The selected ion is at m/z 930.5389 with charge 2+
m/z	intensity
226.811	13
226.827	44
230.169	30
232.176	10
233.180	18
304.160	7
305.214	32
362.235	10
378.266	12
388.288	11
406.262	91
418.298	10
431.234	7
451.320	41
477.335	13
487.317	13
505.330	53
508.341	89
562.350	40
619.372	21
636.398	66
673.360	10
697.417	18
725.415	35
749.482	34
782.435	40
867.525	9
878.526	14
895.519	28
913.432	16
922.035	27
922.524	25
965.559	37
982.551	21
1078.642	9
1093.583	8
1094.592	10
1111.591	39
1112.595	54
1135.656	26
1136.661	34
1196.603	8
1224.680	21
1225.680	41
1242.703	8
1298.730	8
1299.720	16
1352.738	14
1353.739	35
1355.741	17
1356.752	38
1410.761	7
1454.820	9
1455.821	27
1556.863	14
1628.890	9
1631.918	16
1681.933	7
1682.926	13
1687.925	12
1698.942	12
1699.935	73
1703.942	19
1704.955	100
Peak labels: y1 +K[TMTpro] 451.320; y2 +G 508.341; y3 +Q 636.398; y4 +I 749.482; y5 +E 878.526; y6 +S 965.559; y7 +L 1078.642; y8 +G 1135.656; y9 +Y 1298.730; y10 +G 1355.741; y11 +V 1454.820; b1 +[TMTpro]-T 406.262; b2 +V 505.330; b3 +G 562.350; b4 +Y 725.415; b5 +G 782.435; b6 +L 895.519; b7 +S 982.551; b8 +E 1111.591; b9 +I 1224.680; b10 +Q 1352.738; y3-NH3 619.372; b2-H2O 487.317; b8-H2O 1093.583; a1 378.266; a2 477.335; a4 697.417; a6 867.525; cleaved tag 305.214; b8-H2O iso1 1094.592; b8 iso1 1112.595; y8 iso1 1136.661
Peptide: [TMTpro]-TVGYGLSEIQGK[TMTpro] - firm, 99%
Mods: a TMTpro tag on the N-terminus and a TMTpro tag on K12; Chemical formula: C71[13C]14H140N16[15N]4O25; Monoisotopic mass: 1859.0650 Da; Mass error: -0.9 ppm; Share of listed intensity explained: 58%; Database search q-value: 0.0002; Source protein: Methyl-accepting chemotaxis protein (mcpA, Q6MJE7); Location: 320-331; Organism: Bdellovibrio bacteriovorus; Measured neutral mass: 1859.063 Da; Stretches of unproven order: none

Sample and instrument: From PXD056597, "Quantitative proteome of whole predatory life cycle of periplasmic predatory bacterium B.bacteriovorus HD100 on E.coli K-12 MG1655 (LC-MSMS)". The sample derives from Bdellovibrio bacteriovorus HD100. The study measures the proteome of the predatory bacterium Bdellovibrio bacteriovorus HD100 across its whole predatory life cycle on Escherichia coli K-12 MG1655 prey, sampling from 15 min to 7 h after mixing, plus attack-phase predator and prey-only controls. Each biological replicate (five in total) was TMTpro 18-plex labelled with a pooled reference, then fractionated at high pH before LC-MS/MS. Experimental condition: strain: HD100 and K-12 MG1655; material: cell pellet; genotype: wild type; medium: Ca/HEPES buffer. Digestion was done with trypsin. The mass spectrometer used for acquisition was Orbitrap Fusion Lumos.